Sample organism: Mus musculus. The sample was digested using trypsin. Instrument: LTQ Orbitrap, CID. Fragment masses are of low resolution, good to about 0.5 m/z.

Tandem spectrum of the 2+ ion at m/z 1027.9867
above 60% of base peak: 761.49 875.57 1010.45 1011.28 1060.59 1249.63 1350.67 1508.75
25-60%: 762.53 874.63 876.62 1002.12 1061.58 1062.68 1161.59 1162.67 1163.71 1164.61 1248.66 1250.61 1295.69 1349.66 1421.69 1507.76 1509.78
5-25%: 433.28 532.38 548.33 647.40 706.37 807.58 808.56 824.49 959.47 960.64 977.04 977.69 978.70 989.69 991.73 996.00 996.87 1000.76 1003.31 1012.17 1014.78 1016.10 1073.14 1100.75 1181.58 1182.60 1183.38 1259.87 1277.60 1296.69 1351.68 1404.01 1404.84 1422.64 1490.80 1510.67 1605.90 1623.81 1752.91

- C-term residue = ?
  R, arginine.

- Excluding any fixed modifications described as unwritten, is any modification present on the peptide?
  Negative.

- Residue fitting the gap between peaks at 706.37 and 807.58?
  With a residue mass of 101.05, threonine (T) matches the gap of 101.21.

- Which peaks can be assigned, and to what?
  y3 (433.28), y4 (532.38), y5 (647.40), y6 (761.49), y7 (874.63), y8 (1060.59), y9 (1161.59), y10 (1248.66), y11 (1349.66), y13 (1507.76), b5 (548.33), b7 (706.37), b8 (807.58), b11 (1181.58), y13-NH3 (1490.80), b15-NH3 (1605.90), y6 M+1 (762.53), y9 M+1 (1162.67)

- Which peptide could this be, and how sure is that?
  {"LYDGVSATSTWLNDVEER": 0.99}

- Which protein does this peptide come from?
  Nesprin-1 (Syne1, Q6ZWR6), residues 6386 to 6403.

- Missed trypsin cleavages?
  Zero.